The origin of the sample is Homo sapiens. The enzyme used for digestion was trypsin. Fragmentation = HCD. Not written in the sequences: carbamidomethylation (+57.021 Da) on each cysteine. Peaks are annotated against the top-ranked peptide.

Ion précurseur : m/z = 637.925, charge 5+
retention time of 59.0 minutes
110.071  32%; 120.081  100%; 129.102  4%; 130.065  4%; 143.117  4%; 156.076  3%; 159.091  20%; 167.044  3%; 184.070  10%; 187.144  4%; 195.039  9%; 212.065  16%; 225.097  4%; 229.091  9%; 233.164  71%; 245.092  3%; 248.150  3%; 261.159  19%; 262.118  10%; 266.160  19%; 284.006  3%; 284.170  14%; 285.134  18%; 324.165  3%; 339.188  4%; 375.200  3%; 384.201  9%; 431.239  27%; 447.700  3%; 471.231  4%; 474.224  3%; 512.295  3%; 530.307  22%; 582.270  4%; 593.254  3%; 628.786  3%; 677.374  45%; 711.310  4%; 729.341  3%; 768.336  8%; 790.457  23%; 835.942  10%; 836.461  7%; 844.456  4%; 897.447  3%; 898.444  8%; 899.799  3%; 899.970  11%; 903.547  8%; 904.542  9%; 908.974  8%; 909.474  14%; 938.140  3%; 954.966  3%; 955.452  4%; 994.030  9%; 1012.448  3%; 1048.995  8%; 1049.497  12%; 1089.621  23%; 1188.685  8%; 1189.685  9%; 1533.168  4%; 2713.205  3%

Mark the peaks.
{"y2": 284.170, "y3": 431.239, "y4": 530.307, "y5": 677.374, "y5++": 339.188, "y6": 790.457, "y7": 903.547, "y8": 1089.621, "y9": 1188.685, "y13++": 844.456, "y14++": 908.974, "y16++": 994.030, "y22+++": 899.799, "b2": 261.159, "b3": 375.200, "b11++": 628.786, "b18++": 1048.995, "y1-H2O": 129.102, "y2-H2O": 266.160, "y4-H2O": 512.295, "y13-NH3++": 835.942, "y14-H2O++": 899.970, "b4-H2O": 471.231, "a2": 233.164, "int(HS)": 225.097, "int(NN)": 229.091, "int(FN)": 262.118, "int(FH)": 285.134, "int(SHV)": 324.165, "int(VFH)": 384.201, "int(PEHSLM(+15.99))": 711.310, "immonium H": 110.071, "immonium F": 120.081, "immonium W": 159.091, "y7 M+1": 904.542, "y14++ M+1": 909.474, "b18++ M+1": 1049.497, "y9 M+1": 1189.685}

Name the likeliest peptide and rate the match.
IFNNPEHSLM(+15.99)GLEQFSHVWILFVFHK, near certain

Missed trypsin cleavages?
Zero.

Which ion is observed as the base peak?
For m/z 120.081, the assignment is immonium F: the immonium ion of phenylalanine.

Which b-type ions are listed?
b2, b3, b11 and b18.